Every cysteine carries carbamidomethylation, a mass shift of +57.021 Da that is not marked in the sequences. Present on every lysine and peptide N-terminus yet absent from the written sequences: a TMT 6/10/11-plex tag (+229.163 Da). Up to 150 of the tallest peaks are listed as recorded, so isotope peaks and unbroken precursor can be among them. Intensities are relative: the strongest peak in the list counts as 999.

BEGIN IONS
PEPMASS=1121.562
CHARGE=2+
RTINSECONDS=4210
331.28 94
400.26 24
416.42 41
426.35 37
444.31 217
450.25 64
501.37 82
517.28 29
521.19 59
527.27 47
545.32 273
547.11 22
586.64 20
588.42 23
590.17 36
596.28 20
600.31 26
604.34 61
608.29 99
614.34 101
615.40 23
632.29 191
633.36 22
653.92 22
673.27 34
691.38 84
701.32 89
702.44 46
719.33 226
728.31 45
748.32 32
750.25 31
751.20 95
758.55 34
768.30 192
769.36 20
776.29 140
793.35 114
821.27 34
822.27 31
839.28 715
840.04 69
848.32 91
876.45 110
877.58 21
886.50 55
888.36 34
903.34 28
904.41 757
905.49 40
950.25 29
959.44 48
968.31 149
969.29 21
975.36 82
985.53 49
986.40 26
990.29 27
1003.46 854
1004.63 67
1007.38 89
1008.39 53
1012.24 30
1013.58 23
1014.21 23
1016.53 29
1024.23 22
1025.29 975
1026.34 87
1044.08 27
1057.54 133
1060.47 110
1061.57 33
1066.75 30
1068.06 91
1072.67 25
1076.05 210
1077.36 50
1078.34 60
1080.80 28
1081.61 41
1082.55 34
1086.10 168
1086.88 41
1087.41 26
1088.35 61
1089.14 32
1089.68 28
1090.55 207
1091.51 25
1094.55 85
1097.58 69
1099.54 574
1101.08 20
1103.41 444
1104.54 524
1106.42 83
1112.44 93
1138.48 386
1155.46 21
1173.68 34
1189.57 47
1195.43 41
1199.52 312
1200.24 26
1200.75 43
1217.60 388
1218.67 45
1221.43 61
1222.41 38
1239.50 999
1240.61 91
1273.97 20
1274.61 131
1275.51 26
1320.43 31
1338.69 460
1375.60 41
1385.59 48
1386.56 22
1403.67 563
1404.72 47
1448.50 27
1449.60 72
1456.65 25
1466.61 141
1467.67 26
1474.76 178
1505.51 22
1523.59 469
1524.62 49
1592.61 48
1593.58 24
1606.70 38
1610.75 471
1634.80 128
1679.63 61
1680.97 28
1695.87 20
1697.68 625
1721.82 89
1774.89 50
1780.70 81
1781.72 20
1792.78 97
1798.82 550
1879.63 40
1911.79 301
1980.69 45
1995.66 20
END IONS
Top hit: TLTSSGQVTLGEACSASTSR
ID confidence: almost certain
Modified residues: only the fixed ones; Molecular formula: C87[13C]4H157N26[15N]O36S; Explained intensity: 76%; Cleavages seen: 16 of 19; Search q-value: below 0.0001; Protein: Kinesin-like protein KIF21A (Kif21a, Q9QXL2); Precursor neutral mass: 2241.109 Da; Residues whose order the peaks leave open: S17-R20
Assigned peaks: y4 at 450.25, y5 +A at 521.19, y6 +S at 608.29, y7 +C at 768.30, y8 +A at 839.28, y9 +E at 968.31, y10 +G at 1025.29, y11 +L at 1138.48, y12 +T at 1239.50, y13 +V at 1338.69, y14 +Q at 1466.61, y15 +G at 1523.59, y16 +S at 1610.75, y17 +S at 1697.68, y18 +T at 1798.82, y19 +L at 1911.79, b1 +T at 331.28, b2 +L at 444.31, b3 +T at 545.32, b4 +S at 632.29, b5 +S at 719.33, b6 +G at 776.29, b7 +Q at 904.41, b8 +V at 1003.46, b9 +T at 1104.54, b10 +L at 1217.60, b11 +G at 1274.61, b12 +E at 1403.67, b13 +A at 1474.76, b14 +C at 1634.80, b15 +S at 1721.82, b16 +A at 1792.78, y6-H2O at 590.17, y7-H2O at 750.25, y7-NH3 at 751.20, y8-H2O at 821.27, y9-H2O at 950.25, y10-H2O at 1007.38, y12-H2O at 1221.43, y14-NH3 at 1449.60, y16-H2O at 1592.61, y17-H2O at 1679.63, y18-H2O at 1780.70, b2-H2O at 426.35, b3-H2O at 527.27, b4-H2O at 614.34, b5-H2O at 701.32, b7-H2O at 886.50, b8-H2O at 985.53, b9-NH3 at 1087.41, b10-H2O at 1199.52, b12-H2O at 1385.59, b13-H2O at 1456.65, b16-H2O at 1774.89, a3 at 517.28, a4 at 604.34, a5 at 691.38, a6 at 748.32, a7 at 876.45, a10 at 1189.57, a14 at 1606.70, p-H2O^2 at 1112.44, b4-H2O+i at 615.40, b4+i at 633.36, b5-H2O+i at 702.44, y7+i at 769.36, b7+i at 905.49, y9+i at 969.29, b8+i at 1004.63, y10+i at 1026.34, b10+i at 1218.67, y12+i at 1240.61, b11+i at 1275.51, b12+i at 1404.72, y14+i at 1467.67, y15+i at 1524.62

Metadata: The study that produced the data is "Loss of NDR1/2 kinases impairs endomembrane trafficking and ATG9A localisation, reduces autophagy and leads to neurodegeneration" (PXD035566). Taxon: Mus musculus. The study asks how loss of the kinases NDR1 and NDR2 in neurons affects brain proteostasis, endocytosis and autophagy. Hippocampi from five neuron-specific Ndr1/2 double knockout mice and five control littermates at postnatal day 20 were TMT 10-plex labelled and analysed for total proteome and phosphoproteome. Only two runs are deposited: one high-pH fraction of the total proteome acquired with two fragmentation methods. Experimental condition: strain: C57BL/6J background; material: hippocampus; time: postnatal day 20; extract: total proteome (phospho-enrichment flow-through), high-pH reversed-phase fraction; tmt mix: 5 control and 5 Ndr1/2 double knockout hippocampi; fraction: high-pH fraction 4. Enzymatic digestion was performed using trypsin. Which instrument and fragmentation? Orbitrap Eclipse and CID. Fragment tolerance: 0.5 m/z.